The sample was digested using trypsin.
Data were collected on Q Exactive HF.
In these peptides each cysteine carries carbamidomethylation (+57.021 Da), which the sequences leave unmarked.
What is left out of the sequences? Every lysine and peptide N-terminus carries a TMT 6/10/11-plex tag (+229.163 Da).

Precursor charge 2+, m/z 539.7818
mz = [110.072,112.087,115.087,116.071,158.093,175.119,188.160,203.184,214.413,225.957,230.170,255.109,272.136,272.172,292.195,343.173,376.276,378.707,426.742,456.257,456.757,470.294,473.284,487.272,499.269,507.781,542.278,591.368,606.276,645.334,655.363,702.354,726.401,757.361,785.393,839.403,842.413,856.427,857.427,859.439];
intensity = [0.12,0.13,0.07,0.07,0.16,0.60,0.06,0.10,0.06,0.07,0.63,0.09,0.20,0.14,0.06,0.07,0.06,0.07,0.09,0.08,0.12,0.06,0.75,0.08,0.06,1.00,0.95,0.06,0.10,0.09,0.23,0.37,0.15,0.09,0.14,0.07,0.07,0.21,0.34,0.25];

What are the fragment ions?
mz,ion
175.12,y1 +R
473.28,y4 +IAN
645.33,y6 +GD
702.35,y7 +G
606.28,b4
158.09,y1-NH3
272.14,y2-NH3
343.17,y3-NH3
456.26,y4-NH3
542.28,b4-CH4SO
655.36,b5-CH4SO
726.40,b6-CH4SO
507.78,precursor-CH4SO^2+
112.09,immonium R-NH3
230.17,intact tag

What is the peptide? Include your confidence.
{"M[+15.9949]GGDIANR": "secure, 99%"}

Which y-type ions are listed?
y1, y4, y6 and y7.

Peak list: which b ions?
b4.

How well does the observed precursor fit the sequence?
The m/z calculates to 539.7793, so the error is +4.7 ppm.